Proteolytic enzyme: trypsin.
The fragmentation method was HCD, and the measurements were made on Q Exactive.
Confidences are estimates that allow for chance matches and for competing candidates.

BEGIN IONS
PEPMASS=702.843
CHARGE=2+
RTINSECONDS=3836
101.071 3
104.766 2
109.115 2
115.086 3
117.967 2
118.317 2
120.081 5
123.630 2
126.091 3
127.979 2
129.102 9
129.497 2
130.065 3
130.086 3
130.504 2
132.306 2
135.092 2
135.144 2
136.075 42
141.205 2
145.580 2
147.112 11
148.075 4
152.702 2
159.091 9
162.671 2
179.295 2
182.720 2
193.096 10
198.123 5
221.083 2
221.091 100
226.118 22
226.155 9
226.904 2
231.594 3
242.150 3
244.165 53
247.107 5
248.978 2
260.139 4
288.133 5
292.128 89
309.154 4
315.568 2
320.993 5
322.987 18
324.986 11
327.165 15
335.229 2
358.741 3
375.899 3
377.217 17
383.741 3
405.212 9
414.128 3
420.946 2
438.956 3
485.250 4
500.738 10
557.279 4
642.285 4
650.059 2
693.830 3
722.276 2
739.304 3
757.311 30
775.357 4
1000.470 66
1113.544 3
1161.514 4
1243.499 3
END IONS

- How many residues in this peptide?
  It has 12 residues.

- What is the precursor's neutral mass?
  1403.671 Da, found by subtracting 1.00728 from the m/z and multiplying the difference by 2.

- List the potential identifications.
  YGALPQTWEDPK
Match confidence: 99%

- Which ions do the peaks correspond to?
  101.07 [imm. Q], 129.10 [y1-H2O+], 130.09 [y1-NH3+], 136.08 [imm. Y], 147.11 [y1+], 159.09 [imm. W], 193.10 [a2+], 198.12 [internal-PQ-CO], 221.09 [b2+], 226.12 [internal-PQ], 226.16 [y2-H2O+], 242.15 [internal-GAL], 244.17 [y2+], 260.14 [internal-TW-CO], 288.13 [internal-TW], 292.13 [b3+], 309.15 [internal-PQT-H2O], 327.17 [internal-PQT], 377.22 [a4+], 405.21 [b4+], 500.74 [y8++], 557.28 [y9++], 642.29 [internal-PQTWE], 693.83 [parent-H2O++], 757.31 [internal-PQTWED], 775.36 [y6+], 1000.47 [y8+], 1113.54 [y9+], 1161.51 [b10+]